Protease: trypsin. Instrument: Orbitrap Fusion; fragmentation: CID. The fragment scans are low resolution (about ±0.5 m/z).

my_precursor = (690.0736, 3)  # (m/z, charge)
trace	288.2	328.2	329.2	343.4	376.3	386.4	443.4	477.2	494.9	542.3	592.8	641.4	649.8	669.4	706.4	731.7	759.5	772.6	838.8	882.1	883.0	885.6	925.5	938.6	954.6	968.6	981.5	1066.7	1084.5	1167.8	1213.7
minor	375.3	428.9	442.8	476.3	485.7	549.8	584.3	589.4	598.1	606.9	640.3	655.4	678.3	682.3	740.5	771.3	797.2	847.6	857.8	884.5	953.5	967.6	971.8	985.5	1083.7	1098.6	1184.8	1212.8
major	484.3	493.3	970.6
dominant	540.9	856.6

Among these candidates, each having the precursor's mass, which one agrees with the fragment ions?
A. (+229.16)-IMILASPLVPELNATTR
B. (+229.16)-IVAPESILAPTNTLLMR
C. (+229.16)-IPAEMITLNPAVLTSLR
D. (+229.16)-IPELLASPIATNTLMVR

Selected: C, (+229.16)-IPAEMITLNPAVLTSLR. Tally of matched b and y ions: 4 for A, 2 for B, 21 for C and 3 for D.

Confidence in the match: near certain
Marked peaks:
- y(2), 288.2
- b(1), 343.4
- y(3), 375.3
- y(3) M+1, 376.3
- y(8)^2, 428.9
- b(6)^2, 442.8
- y(4), 476.3
- y(4) M+1, 477.2
- y(9)^2, 485.7
- b(3)-H2O or b(7)^2, 493.3
- b(8)-H2O^2, 540.9
- y(10)^2, 542.3
- b(8)^2, 549.8
- y(5), 589.4
- y(11)^2, 592.8
- b(9)^2, 606.9
- b(4), 640.3
- b(4) M+1, 641.4
- b(10)^2, 655.4
- b(12)^2, 740.5
- y(7), 759.5
- b(5), 771.3
- b(13)^2, 797.2
- b(14)^2, 847.6
- y(8), 856.6
- y(8) M+1, 857.8
- b(15)-H2O^2, 882.1
- b(6), 884.5
- b(6) M+1, 885.6
- b(16)-H2O^2, 938.6
- b(7)-H2O, 967.6
- b(7)-H2O M+1, 968.6
- y(9), 970.6
- b(7), 985.5
- y(10)-NH3, 1066.7
- y(10), 1083.7
- b(8), 1098.6
- y(11), 1184.8
- b(9), 1212.8
- b(9) M+1, 1213.7